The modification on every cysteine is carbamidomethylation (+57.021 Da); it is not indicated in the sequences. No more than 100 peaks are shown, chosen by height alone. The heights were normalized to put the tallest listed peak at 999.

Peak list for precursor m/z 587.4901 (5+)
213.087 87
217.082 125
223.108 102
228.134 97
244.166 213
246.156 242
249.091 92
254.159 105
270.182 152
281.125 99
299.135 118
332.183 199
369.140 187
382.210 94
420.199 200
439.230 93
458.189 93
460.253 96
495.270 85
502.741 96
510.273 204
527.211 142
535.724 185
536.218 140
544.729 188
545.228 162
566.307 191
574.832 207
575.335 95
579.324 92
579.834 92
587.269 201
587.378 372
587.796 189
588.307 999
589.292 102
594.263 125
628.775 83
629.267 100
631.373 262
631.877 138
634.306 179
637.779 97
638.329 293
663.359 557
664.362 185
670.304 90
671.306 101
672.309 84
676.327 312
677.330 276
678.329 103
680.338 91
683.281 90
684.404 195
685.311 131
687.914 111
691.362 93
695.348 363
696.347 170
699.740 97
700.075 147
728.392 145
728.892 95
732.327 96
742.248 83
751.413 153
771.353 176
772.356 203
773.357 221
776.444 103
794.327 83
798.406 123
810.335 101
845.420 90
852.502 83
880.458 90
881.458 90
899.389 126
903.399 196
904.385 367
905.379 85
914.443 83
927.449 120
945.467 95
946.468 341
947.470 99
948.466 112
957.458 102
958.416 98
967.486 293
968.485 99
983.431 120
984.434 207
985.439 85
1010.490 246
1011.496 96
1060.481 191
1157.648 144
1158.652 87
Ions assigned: y2 (244.166); y5 (495.270); y6 (566.307); y7 (663.359); y7^2 (332.183); y8 (776.444); y12 (1157.648); y12^2 (579.324); y15^2 (728.392); b12^2 (683.281); b8-NH3^2 (458.189); b10-H2O^2 (544.729); b11-H2O^2 (594.263); b10-H2O^2 M+1 (545.228); y7 M+1 (664.362); y15^2 M+1 (728.892); y12 M+1 (1158.652)
Interpretation: QHEHGTNQSSVCLPSNPGVQLPAGGHPK [90%]
Calculated mass: 2932.3998 Da
Precursor mass error: +4.9 ppm
Share of listed intensity explained: 17%
Bonds covered: 8 of 27
Protein: Protein cordon-bleu (Cobl, Q5NBX1)
Taxon: Mus musculus
Order taken from the database: Q1-C12, P14-N16, P17-Q20, G24-H26, P27-K28

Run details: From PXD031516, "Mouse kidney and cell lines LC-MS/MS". Taxon: Mus musculus. Tissue lysed, protein reduced/alkylated, digested (Trypsin/Lys-C on S-traps or LysN in urea), MCX/C18 cleanup; nanoLC C18 on Q Exactive Plus (top10 DDA) or EvoSep One with Orbitrap Fusion (DIA, 16 m/z windows). Recorded for this sample: genotype: wild type. enzyme=trypsin. Spectra were acquired by HCD fragmentation.